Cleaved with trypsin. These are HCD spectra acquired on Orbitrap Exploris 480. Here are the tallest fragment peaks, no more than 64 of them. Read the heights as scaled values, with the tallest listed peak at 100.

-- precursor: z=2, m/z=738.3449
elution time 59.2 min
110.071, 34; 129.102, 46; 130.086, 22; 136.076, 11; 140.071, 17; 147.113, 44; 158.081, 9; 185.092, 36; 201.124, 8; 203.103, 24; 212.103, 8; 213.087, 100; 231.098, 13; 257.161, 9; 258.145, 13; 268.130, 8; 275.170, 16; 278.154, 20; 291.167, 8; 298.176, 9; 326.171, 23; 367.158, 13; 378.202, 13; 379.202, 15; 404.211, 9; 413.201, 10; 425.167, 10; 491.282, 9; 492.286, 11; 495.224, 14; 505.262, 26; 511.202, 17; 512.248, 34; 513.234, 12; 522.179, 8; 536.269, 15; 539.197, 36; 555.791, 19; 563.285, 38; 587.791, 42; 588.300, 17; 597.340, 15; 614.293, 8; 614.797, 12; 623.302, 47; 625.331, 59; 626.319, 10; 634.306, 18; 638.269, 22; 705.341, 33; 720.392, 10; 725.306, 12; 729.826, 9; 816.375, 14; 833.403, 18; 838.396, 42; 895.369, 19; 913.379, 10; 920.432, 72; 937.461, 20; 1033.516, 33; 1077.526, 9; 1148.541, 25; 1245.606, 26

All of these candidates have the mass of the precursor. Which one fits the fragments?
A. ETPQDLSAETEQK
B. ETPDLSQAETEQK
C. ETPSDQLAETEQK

It's B: ETPDLSQAETEQK.

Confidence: confident
Assignments:
m/z 213.09: b2-18
m/z 920.43: y8
m/z 623.30: y11(2+)
m/z 129.10: y1-18
m/z 147.11: y1
m/z 1033.52: y9
m/z 705.34: y6
m/z 1245.61: y11
m/z 505.26: y4
m/z 1148.54: y10
m/z 203.10: a2
m/z 326.17: internal-PDL
m/z 130.09: y1-17
m/z 833.40: y7
m/z 634.31: y5
m/z 275.17: y2
m/z 816.38: y7-17
m/z 258.15: y2-17
m/z 231.10: b2
m/z 614.80: y11-18(2+) 13C
m/z 425.17: b4-18
m/z 413.20: internal-PDLS
m/z 404.21: y3
m/z 729.83: precursor-17(2+)
m/z 257.16: y2-18
m/z 614.29: y11-18(2+)
m/z 201.12: internal-LS